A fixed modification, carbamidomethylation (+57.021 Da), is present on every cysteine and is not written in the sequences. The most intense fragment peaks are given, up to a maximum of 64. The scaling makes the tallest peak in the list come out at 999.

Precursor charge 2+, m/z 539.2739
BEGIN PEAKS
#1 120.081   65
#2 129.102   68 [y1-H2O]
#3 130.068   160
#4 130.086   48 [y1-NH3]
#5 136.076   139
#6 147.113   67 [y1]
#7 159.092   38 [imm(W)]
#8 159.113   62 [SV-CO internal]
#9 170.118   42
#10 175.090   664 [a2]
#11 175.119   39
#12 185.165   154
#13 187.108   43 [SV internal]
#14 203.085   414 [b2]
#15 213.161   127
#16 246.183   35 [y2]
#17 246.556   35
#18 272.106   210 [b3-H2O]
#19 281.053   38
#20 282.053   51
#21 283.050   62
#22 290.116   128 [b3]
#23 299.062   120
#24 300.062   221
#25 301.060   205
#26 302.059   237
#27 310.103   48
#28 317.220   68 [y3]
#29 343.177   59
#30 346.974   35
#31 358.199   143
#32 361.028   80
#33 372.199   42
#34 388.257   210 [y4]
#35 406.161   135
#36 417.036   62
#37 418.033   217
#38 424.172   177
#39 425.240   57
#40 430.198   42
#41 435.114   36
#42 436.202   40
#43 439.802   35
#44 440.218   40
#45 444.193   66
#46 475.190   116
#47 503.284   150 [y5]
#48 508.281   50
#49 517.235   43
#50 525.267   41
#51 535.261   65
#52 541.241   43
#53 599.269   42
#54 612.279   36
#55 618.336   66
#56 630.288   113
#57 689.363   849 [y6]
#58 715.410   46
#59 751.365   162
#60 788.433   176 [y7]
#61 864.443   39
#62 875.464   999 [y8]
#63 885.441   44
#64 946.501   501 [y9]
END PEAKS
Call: MASVWDAAVK [99%]
Calculated monoisotopic mass: 1076.5325 Da
Precursor mass error: +0.7 ppm
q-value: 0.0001
Observed mass: 1076.533 Da
Residues the ladder does not order: none

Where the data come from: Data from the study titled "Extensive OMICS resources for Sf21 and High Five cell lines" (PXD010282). Organisms in this study: Spodoptera frugiperda and Trichoplusia ni. Conditions of this sample: strain: High Five; material: cells; extract: tryptic peptides, high pH reversed-phase prefractionated; method: MaxQuant Andromeda peak list, HCD FTMS. Enzymatic digestion was performed using trypsin. Multiply charged fragments may be listed at their singly charged m/z, since the data were charge-deconvoluted.